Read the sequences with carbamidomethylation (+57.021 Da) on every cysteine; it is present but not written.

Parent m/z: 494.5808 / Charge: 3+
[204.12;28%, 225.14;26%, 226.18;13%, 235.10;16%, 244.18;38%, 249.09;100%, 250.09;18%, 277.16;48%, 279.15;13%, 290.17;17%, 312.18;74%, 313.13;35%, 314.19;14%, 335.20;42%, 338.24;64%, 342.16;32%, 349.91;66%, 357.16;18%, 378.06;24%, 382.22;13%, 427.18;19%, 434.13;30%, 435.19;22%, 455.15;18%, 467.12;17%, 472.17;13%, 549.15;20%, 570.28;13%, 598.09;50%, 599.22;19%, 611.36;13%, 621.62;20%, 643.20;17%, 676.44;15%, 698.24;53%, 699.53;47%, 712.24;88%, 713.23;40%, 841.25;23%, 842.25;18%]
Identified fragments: 244.18 = y2, 357.16 = y3, 472.17 = y4, 698.24 = y6, 349.91 = y6++, 225.14 = b2, 338.24 = b3, 598.09 = b5, 335.20 = b6++, 455.15 = y4-NH3, 570.28 = a5, 599.22 = b5 iso1
Hits:
  HSIPYADPEDLPK (confidence 0.99)
Mods: none | Chemical formula: C67H100N16O22 | Error: +0.5 ppm | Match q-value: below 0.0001 | Source protein: Uncharacterized methyltransferase YbaJ (ybaJ, P70976) | Precursor neutral mass: 1480.721 Da | Stretches of unproven order: H1-S2, P4-Y5, P8-E9, P12-K13

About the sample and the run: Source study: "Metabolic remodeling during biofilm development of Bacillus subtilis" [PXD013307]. Organism of origin: Bacillus subtilis subsp. subtilis NCIB 3610 = ATCC 6051 = DSM 10. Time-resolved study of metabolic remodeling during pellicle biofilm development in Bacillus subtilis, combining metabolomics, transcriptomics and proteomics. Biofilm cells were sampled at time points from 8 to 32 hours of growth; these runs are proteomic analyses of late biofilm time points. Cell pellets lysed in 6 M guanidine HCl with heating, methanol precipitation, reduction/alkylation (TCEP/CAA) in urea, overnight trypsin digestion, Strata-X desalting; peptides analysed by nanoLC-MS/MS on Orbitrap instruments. Sample details: strain: NCIB 3610; material: pellicle biofilm cells; time: 32 h. Digested with trypsin. Fragmentation by HCD. MS2 resolution: low (0.5 m/z tolerance).